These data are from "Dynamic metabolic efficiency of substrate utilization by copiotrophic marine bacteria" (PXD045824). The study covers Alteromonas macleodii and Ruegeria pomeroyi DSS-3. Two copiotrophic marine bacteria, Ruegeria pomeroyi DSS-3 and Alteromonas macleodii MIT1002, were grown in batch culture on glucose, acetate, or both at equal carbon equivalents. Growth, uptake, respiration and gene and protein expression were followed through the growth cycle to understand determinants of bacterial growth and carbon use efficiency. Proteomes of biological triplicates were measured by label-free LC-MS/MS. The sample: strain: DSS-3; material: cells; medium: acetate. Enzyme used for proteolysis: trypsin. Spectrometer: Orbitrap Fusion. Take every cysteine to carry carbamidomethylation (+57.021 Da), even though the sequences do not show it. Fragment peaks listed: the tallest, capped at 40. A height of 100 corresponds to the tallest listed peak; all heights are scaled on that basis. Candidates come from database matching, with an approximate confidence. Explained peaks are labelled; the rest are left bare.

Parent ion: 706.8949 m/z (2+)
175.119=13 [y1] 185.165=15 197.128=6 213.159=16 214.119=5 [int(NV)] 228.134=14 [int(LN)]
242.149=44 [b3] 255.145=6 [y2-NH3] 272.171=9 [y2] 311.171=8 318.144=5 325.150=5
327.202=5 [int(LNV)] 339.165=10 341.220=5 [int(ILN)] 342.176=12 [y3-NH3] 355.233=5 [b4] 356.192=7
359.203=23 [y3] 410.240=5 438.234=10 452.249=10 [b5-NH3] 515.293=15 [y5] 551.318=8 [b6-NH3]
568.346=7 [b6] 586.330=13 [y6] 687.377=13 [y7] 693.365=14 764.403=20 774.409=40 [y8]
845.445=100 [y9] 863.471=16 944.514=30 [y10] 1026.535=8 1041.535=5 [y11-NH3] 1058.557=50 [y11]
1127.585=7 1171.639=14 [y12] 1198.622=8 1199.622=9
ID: GAILNVASTAGVSPR - secure, 99%
Molecular formula: C60H105N19O20 | Error: -2.2 ppm | Protein: Oxidoreductase, short chain dehydrogenase/reductase family (SPO0128, Q5LWS2) | Taxon: Ruegeria pomeroyi | Neutral mass: 1411.775 Da | Order not shown by the fragments: G1-I3, G11-V12